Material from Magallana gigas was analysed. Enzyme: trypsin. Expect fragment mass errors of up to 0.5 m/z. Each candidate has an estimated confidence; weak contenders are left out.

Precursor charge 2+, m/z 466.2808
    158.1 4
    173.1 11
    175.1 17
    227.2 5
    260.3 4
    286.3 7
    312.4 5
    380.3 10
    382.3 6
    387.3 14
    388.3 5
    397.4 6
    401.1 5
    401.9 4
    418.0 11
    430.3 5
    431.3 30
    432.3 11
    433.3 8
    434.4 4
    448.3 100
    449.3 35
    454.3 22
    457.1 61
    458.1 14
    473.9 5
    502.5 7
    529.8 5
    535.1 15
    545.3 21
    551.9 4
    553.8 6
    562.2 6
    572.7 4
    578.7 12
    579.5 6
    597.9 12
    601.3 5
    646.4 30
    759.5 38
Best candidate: TALTSAVLR, 0.99
Matched intensity: 37%
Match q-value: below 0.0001
Observed mass: 930.547 Da
Order not shown by the fragments: T1-A2, T4-L8
Peak assignments:
- 457.1: parent-H2O++
- 759.5: y7+
- 646.4: y6+
- 545.3: y5+ or b6+
- 175.1: y1+
- 387.3: y3+ or b4+
- 173.1: b2+
- 380.3: y7++
- 286.3: b3+
- 158.1: y1-NH3+